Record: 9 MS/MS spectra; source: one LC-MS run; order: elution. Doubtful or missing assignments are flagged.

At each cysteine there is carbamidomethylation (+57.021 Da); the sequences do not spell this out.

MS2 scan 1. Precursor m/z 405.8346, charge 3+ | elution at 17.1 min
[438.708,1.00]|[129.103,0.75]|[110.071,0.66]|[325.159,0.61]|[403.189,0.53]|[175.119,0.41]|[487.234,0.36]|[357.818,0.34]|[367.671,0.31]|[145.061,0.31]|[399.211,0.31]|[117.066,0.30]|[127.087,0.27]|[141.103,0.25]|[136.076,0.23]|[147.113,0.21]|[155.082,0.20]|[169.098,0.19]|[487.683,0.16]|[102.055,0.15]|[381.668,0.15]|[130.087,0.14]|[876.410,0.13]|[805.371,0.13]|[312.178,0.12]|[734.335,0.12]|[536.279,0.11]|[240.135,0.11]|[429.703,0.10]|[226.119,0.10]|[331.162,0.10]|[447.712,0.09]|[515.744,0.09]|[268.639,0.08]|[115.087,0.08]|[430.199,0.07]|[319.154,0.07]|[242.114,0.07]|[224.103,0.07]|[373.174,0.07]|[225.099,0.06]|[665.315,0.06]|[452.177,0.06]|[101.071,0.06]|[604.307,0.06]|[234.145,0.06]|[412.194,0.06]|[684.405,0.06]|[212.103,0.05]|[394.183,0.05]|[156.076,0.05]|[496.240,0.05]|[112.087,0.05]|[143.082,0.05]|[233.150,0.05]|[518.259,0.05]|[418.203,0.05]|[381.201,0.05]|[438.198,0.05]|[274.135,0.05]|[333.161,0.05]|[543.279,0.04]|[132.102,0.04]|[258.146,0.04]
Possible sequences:
* SGPAAS(+79.97)EHSHR (confidence 99%)
Elemental formula: C45H71N18O20P
Intensity explained: 67%
Stretches of unproven order: S1-G2, A5-S6
Peak labels: 438.71 [y8-H3PO4++], 110.07 [H immonium], 403.19 [y7-H3PO4++], 175.12 [y1+], 487.23 [y9-H3PO4++], 357.82 [y9+++], 367.67 [y6-H3PO4++], 145.06 [b2+], 399.21 [y3+], 117.07 [a2+], 127.09 [GP-CO internal], 141.10 [PA-CO internal], 155.08 [GP internal], 169.10 [PA internal], 102.06 [E immonium], 876.41 [y8-H3PO4+], 805.37 [y7-H3PO4+], 312.18 [y2+], 734.34 [y6-H3PO4+], 240.14 [PAA internal], 226.12 [GPA internal], 515.74 [y10-H3PO4++], 268.64 [y4++], 115.09 [AA-CO internal], 242.11 [b3+], 224.10 [b3-H2O+], 373.17 [prec-H3PO4+++], 225.10 [HS internal], 665.32 [y5+], 452.18 [y7++], 112.09 [R-NH3 immonium], 143.08 [AA internal], 518.26 [y4-H2O+], 381.20 [y3-H2O+], 333.16 [y5++]

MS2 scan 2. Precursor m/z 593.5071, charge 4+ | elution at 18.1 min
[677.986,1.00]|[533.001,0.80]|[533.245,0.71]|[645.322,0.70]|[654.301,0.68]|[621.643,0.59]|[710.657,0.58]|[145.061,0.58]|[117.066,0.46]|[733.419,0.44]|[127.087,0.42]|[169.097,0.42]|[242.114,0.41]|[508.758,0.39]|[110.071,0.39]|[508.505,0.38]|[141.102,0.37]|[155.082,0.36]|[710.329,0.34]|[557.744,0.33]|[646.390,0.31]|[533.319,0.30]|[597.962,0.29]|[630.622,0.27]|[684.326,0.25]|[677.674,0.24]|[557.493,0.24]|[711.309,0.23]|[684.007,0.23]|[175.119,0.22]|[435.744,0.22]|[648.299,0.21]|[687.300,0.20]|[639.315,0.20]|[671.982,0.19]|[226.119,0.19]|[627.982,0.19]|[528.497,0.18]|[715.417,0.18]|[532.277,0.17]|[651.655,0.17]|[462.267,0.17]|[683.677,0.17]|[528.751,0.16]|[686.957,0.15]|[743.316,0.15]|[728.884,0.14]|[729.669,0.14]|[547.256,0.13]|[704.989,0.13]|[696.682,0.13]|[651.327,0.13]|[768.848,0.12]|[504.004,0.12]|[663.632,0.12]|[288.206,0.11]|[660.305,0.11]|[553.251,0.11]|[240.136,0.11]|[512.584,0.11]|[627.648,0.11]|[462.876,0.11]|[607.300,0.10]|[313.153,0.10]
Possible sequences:
* SGPAAS(+79.97)EHS(+79.97)HRSHHSLASSLR (confidence 50%)
* SGPAAS(+79.97)EHSHRS(+79.97)HHSLASSLR (confidence 35%)
* SGPAASEHS(+79.97)HRS(+79.97)HHSLASSLR (confidence 10%)
The site of the modification is ambiguous.
Peak labels for the leading candidate: 145.06 [b2+], 117.07 [a2+], 733.42 [y7+], 242.11 [b3+], 110.07 [H immonium], 557.74 [y19++++ iso1], 646.39 [y6+], 557.49 [y19++++], 175.12 [y1+], 435.74 [y8++], 226.12 [GPA internal], 715.42 [y7-H2O+], 462.27 [y4+], 686.96 [y17+++], 728.88 [y13-H3PO4++], 288.21 [y2+], 240.14 [PAA internal], 313.15 [b4+]

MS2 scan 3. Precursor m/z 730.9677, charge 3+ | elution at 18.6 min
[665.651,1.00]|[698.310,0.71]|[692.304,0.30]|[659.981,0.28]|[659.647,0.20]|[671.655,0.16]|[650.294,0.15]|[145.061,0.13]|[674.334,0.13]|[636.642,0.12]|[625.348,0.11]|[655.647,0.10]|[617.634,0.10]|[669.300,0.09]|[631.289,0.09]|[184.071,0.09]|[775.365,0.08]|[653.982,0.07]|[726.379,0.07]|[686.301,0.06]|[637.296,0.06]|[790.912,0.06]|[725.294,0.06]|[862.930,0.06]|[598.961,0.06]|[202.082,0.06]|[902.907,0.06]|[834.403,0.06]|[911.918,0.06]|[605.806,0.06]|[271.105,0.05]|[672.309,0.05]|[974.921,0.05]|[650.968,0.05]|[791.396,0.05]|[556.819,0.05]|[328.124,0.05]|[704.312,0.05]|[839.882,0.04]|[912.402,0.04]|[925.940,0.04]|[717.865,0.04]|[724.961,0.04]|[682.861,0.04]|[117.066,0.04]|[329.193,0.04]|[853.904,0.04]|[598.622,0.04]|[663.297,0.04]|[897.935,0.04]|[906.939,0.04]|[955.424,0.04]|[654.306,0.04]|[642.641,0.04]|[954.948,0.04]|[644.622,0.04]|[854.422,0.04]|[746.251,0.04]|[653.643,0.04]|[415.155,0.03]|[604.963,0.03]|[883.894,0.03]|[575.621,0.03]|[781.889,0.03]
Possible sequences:
* SGGS(+79.97)GSESDHTTRSS(+79.97)LRGPR (confidence 25%)
* SGGS(+79.97)GSESDHTTRS(+79.97)SLRGPR (confidence 20%)
* SGGS(+79.97)GSESDHT(+79.97)TRSSLRGPR (confidence 20%)
* SGGS(+79.97)GSESDHTT(+79.97)RSSLRGPR (confidence 15%)
The site of the modification is ambiguous.
Peak labels for the leading candidate: 698.31 [prec-H3PO4+++], 145.06 [b2+], 674.33 [y11++], 625.35 [y11-H3PO4++], 184.07 [b3-H2O+], 775.37 [y13++], 726.38 [y13-H3PO4++], 725.29 [prec-NH3+++], 862.93 [y16-H3PO4++], 202.08 [b3+], 902.91 [y16-H2O++], 834.40 [y7-H2O+], 911.92 [y16++], 605.81 [y10++], 271.11 [b4-H3PO4+], 556.82 [y10-H3PO4++], 328.12 [b5-H3PO4+], 839.88 [y14++], 724.96 [prec-H2O+++], 682.86 [y12-H3PO4++], 117.07 [a2+], 329.19 [y3+], 746.25 [b9-H3PO4+], 415.16 [b6-H3PO4+]

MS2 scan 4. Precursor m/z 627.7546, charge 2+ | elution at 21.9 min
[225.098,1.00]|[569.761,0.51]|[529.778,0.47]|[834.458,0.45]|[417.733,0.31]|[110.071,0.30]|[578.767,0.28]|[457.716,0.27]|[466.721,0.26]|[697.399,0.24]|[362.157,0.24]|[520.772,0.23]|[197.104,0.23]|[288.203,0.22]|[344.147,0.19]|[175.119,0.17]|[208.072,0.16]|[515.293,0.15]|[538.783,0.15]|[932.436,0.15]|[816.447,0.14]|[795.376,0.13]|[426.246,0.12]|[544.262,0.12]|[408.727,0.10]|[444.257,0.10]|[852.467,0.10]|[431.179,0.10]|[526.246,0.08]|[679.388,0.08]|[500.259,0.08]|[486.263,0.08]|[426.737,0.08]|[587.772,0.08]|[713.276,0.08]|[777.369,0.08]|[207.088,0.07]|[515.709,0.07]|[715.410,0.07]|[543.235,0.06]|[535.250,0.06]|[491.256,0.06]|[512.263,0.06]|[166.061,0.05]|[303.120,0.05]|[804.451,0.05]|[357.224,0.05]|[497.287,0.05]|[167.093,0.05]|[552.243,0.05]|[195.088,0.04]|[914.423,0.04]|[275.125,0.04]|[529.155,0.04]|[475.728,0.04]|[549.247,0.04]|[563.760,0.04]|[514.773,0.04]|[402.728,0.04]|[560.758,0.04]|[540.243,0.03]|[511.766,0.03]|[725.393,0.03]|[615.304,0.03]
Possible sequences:
* SHHS(+79.97)LASS(+79.97)LR (confidence 90%)
* SHHS(+79.97)LAS(+79.97)SLR (confidence 5%)
The site of the modification is ambiguous.
Elemental formula: C45H77N17O21P2
Intensity explained: 46%
Stretches of unproven order: S1-H2, L5-A6, S7-S8
Peak labels for the leading candidate: 225.10 [b2+], 110.07 [H immonium], 578.77 [prec-H3PO4++], 466.72 [y8-H3PO4++], 362.16 [b3+], 197.10 [a2+], 288.20 [y2+], 344.15 [b3-H2O+], 175.12 [y1+], 515.29 [y5-H3PO4+], 932.44 [y8-H3PO4+], 795.38 [y7-H3PO4+], 544.26 [b5-H3PO4+], 444.26 [y4-H3PO4+], 431.18 [b4-H3PO4+], 713.28 [b6+], 207.09 [b2-H2O+], 515.71 [y8++], 535.25 [y9-H3PO4++], 357.22 [y3-H3PO4+], 275.13 [HH internal], 529.16 [b4+], 615.30 [b6-H3PO4+]

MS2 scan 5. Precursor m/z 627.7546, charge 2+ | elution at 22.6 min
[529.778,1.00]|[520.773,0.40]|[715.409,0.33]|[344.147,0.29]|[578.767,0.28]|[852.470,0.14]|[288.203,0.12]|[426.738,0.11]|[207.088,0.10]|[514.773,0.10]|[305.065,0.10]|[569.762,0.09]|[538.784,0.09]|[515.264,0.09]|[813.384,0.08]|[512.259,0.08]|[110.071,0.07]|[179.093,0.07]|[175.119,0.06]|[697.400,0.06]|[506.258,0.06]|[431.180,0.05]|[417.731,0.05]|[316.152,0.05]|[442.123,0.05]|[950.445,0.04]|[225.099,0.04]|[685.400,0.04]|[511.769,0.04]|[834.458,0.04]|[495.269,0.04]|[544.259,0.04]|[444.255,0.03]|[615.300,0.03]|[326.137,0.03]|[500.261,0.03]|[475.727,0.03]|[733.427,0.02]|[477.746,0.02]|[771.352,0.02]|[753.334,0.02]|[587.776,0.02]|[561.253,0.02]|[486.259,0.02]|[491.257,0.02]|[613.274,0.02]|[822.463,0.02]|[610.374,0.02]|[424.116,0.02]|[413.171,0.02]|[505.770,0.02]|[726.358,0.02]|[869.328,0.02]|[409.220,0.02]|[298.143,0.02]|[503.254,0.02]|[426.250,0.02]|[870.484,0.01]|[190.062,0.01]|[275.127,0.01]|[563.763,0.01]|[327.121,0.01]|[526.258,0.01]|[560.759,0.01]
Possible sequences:
* S(+79.97)HHSLASS(+79.97)LR (confidence 60%)
* S(+79.97)HHSLAS(+79.97)SLR (confidence 40%)
The site of the modification is ambiguous.
Peak labels for the leading candidate: 715.41 [y7-H3PO4+], 344.15 [b3-H3PO4+], 578.77 [prec-H3PO4++], 852.47 [y8-H3PO4+], 288.20 [y2+], 426.74 [y8-H3PO4++], 207.09 [b2-H3PO4+], 305.07 [b2+], 813.38 [y7+], 110.07 [H immonium], 175.12 [y1+], 431.18 [b4-H3PO4+], 442.12 [b3+], 950.45 [y8+], 225.10 [HS internal], 495.27 [y9-H3PO4++], 544.26 [y9++], 444.26 [y4-H3PO4+], 615.30 [b6-H3PO4+], 475.73 [y8++], 613.27 [y5+], 424.12 [b3-H2O+], 726.36 [y6+], 869.33 [b8-H3PO4+], 409.22 [HSLA internal], 275.13 [HH internal]

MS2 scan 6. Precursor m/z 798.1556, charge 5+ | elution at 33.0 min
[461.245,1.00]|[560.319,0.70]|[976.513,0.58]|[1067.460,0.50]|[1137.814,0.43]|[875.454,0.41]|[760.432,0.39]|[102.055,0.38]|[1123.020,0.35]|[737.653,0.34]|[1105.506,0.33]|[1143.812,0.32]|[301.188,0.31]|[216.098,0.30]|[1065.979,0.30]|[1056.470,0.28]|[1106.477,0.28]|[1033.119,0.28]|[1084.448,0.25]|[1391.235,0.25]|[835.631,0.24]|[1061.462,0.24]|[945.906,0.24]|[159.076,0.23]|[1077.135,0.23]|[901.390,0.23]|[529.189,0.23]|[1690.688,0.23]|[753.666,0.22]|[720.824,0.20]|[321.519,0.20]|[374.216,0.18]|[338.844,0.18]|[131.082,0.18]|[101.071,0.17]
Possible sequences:
* TGGIGDS(+79.97)RPPSFHPHAGGGSQENLDNDTETDSLVSAQR (confidence 30%)
* TGGIGDSRPPSFHPHAGGGS(+79.97)QENLDNDTETDSLVSAQR (confidence 25%)
* TGGIGDSRPPS(+79.97)FHPHAGGGSQENLDNDTETDSLVSAQR (confidence 25%)
* TGGIGDSRPPSFHPHAGGGSQENLDNDT(+79.97)ETDSLVSAQR (confidence 5%)
The site of the modification is ambiguous.
Peak labels for the leading candidate: 461.25 [y4+], 560.32 [y5+], 976.51 [y9+], 875.45 [y8+], 760.43 [y7+], 102.06 [E immonium], 216.10 [b3+], 1056.47 [b22-H3PO4++], 1061.46 [y19++], 159.08 [b2+], 374.22 [y3+], 131.08 [a2+], 101.07 [Q immonium]

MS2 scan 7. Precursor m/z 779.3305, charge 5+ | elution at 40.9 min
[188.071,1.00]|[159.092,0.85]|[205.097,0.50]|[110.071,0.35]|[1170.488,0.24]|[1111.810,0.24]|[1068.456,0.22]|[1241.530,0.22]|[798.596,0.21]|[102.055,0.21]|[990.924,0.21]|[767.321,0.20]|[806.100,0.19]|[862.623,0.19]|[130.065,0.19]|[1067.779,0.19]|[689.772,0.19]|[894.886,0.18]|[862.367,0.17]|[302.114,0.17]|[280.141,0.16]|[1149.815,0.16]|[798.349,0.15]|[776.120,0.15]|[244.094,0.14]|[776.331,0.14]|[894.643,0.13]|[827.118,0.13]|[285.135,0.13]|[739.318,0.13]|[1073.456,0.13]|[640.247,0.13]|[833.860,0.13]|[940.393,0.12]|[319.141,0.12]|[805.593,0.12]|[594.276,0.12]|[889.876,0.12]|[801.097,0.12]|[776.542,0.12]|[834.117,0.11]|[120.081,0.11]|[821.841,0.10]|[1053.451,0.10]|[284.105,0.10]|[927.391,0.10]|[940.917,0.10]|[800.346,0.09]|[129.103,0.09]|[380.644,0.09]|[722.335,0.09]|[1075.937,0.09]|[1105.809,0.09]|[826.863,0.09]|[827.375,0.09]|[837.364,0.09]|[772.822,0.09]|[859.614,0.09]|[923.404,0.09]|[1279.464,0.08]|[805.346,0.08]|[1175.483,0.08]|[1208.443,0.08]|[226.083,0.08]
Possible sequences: unassigned

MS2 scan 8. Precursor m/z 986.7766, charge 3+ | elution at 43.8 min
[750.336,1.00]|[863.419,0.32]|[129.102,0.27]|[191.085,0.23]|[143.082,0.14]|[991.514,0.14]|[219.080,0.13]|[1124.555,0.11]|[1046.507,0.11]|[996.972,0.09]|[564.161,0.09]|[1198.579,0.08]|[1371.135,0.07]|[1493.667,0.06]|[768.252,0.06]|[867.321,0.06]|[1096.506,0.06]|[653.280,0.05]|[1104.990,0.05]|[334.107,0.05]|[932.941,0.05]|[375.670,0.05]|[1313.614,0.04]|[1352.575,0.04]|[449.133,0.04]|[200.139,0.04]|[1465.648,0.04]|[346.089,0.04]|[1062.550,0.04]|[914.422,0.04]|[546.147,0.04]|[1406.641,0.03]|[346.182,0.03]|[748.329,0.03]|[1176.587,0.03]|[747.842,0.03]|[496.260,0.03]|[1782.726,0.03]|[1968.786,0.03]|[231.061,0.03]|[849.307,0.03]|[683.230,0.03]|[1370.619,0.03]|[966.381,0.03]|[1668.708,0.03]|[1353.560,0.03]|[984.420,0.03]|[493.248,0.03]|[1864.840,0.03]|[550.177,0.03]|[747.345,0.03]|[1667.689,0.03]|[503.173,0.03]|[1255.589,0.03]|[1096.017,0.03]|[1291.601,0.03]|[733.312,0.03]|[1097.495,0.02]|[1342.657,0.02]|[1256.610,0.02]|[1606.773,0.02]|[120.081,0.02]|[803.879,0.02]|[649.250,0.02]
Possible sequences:
* SMDDDFGVVKEEISDDNAKLPCFNGR (confidence 99%)
Elemental formula: C124H192N34O46S2
Intensity explained: 79%
Stretches of unproven order: S1-M2, N24-R26
Peak labels: 750.34 [y6+], 863.42 [y7+], 191.09 [a2+], 991.51 [y8+], 219.08 [b2+], 1124.56 [y20++], 1046.51 [y18++], 996.97 [y17++], 564.16 [b5+], 1493.67 [y13+], 768.25 [b7+], 867.32 [b8+], 1096.51 [b20-NH3++], 653.28 [y5+], 1104.99 [b20++], 334.11 [b3+], 932.94 [y16++], 375.67 [y6++], 1352.58 [b12+], 449.13 [b4+], 200.14 [AK internal], 1465.65 [b13+], 346.09 [DDD internal], 1062.55 [y9+], 546.15 [b5-H2O+], 1406.64 [y12+], 346.18 [y3+], 1176.59 [y10+], 747.84 [y13++ iso1], 496.26 [y8++], 1782.73 [b16+], 231.06 [DD internal], 849.31 [b8-H2O+], 1370.62 [y24++], 966.38 [b9+], 984.42 [b18++], 493.25 [y4+], 1864.84 [y16+], 747.35 [y13++], 1667.69 [b15+], 1255.59 [y22++], 1096.02 [b20-H2O++], 1291.60 [y11+], 733.31 [y6-NH3+], 1606.77 [y14+], 120.08 [F immonium], 803.88 [y14++]

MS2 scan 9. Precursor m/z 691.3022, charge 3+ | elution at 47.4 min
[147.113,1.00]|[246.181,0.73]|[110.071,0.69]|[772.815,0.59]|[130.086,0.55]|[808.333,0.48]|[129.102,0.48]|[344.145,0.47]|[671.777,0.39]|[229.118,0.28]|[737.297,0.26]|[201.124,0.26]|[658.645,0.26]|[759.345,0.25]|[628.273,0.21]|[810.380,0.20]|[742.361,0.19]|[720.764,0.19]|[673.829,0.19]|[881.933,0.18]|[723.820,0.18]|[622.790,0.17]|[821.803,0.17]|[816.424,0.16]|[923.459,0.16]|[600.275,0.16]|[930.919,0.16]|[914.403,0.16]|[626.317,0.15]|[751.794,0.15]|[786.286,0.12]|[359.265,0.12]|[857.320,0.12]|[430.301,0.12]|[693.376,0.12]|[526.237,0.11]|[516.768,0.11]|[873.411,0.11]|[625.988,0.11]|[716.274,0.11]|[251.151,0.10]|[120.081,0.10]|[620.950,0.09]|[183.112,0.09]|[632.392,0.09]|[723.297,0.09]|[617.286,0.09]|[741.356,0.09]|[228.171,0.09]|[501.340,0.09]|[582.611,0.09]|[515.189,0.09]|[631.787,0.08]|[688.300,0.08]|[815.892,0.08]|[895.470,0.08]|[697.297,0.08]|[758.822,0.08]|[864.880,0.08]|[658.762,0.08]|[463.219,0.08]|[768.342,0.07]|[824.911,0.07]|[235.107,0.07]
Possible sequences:
* LDDFHLS(+79.97)IHS(+79.97)DMAAIVK (confidence 99%)
Elemental formula: C85H136N22O32P2S
Intensity explained: 78%
Stretches of unproven order: L1-D2, F4-H5, S7-I8, S10-D11
Peak labels: 147.11 [y1+], 246.18 [y2+], 110.07 [H immonium], 772.82 [b13-H3PO4++], 130.09 [y1-NH3+], 808.33 [b14-H3PO4++], 129.10 [y1-H2O+], 344.15 [b3+], 671.78 [b11-H3PO4++], 229.12 [b2+], 737.30 [b12-H3PO4++], 201.12 [a2+], 658.65 [prec-H3PO4+++], 628.27 [b5+], 810.38 [b7-H3PO4+], 742.36 [y13-H3PO4++], 720.76 [b11++], 673.83 [y12-H3PO4++], 821.80 [b13++], 816.42 [y8-H3PO4+], 923.46 [b8-H3PO4+], 600.28 [a5+], 930.92 [y16-H3PO4++], 914.40 [y8+], 786.29 [b12++], 359.27 [y3+], 857.32 [b14++], 430.30 [y4+], 526.24 [y9++], 873.41 [y15-H3PO4++], 251.15 [HL internal], 120.08 [F immonium], 617.29 [y11-H3PO4++], 741.36 [b6+], 228.17 [y2-H2O+], 501.34 [y5+], 515.19 [DDFH internal], 815.89 [y14-H3PO4++], 864.88 [y14++]

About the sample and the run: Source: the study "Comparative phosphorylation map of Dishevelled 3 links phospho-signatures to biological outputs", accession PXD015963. Species: Homo sapiens. The proteins had been digested by trypsin. Fragmentation by HCD; spectra measured on LTQ Orbitrap Elite.